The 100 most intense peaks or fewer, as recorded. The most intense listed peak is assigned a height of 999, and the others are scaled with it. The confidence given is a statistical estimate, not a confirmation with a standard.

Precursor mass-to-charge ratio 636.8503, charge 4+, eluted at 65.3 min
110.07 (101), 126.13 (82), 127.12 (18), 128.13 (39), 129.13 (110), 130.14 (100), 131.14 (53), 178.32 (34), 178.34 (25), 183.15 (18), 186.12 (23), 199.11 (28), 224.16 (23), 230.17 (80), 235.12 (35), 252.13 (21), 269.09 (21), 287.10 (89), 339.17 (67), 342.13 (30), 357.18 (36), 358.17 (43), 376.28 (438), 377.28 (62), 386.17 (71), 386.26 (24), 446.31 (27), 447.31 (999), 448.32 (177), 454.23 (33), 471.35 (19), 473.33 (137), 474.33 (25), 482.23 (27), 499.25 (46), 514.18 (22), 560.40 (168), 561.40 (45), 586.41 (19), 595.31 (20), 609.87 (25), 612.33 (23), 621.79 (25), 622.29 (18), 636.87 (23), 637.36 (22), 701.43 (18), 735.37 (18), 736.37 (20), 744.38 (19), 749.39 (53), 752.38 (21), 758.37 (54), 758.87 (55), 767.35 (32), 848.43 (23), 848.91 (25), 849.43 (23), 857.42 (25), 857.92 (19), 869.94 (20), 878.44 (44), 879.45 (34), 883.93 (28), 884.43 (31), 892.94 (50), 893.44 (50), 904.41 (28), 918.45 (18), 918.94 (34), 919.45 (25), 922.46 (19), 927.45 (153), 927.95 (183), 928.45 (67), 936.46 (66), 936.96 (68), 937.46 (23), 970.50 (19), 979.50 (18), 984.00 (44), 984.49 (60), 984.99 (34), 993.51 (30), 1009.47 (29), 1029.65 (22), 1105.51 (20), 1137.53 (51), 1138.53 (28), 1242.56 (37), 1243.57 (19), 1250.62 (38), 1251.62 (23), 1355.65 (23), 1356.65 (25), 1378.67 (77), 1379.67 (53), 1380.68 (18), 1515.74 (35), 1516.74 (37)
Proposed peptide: DGNVLLHEMQIQHPTASLIAK[+229.1629]
How sure: high
Also possible: none
Theoretical neutral mass: 2543.3733 Da | Error: -0.5 ppm | Neutral mass: 2543.372 Da
Ions assigned: [(110.07, "imm H"), (126.13, "reporter"), (127.12, "reporter"), (128.13, "reporter"), (129.13, "reporter"), (130.14, "reporter"), (131.14, "reporter"), (199.11, "PT internal"), (224.16, "y2^2+"), (230.17, "whole tag"), (235.12, "HP internal"), (269.09, "b3-H2O"), (287.10, "b3"), (357.18, "PTAS internal"), (358.17, "a4"), (376.28, "y1"), (377.28, "y1 M+1"), (386.17, "b4"), (447.31, "y2"), (448.32, "y2 M+1"), (482.23, "b5-NH3"), (499.25, "b5"), (560.40, "y3"), (561.40, "y3 M+1"), (595.31, "b6-NH3"), (612.33, "b6"), (749.39, "b7"), (758.37, "b13^2+"), (758.87, "b13^2+ M+1"), (848.91, "b15-NH3^2+"), (857.42, "b15^2+"), (857.92, "b15^2+ M+1"), (878.44, "b8"), (879.45, "b8 M+1"), (883.93, "b16-H2O^2+"), (884.43, "b16-H2O^2+ M+1"), (892.94, "b16^2+"), (893.44, "b16^2+ M+1"), (927.45, "b17-H2O^2+"), (927.95, "b17-H2O^2+ M+1"), (928.45, "b17-H2O^2+ M+2"), (936.46, "b17^2+"), (936.96, "b17^2+ M+1"), (937.46, "b17^2+ M+2"), (984.00, "b18-H2O^2+"), (984.49, "b18-NH3^2+"), (984.99, "b18-NH3^2+ M+1"), (1009.47, "b9"), (1029.65, "y8"), (1137.53, "b10"), (1138.53, "b10 M+1"), (1250.62, "b11"), (1251.62, "b11 M+1"), (1378.67, "b12"), (1379.67, "b12 M+1"), (1380.68, "b12 M+2"), (1515.74, "b13"), (1516.74, "b13 M+1")]

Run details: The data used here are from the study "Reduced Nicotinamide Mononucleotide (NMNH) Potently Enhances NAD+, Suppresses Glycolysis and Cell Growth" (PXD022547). In terms of species, the sample is from Homo sapiens. Sample details: material: cultured cells. Proteolytic enzyme: trypsin. Precursors were fragmented using HCD; instrument: Orbitrap Fusion Lumos.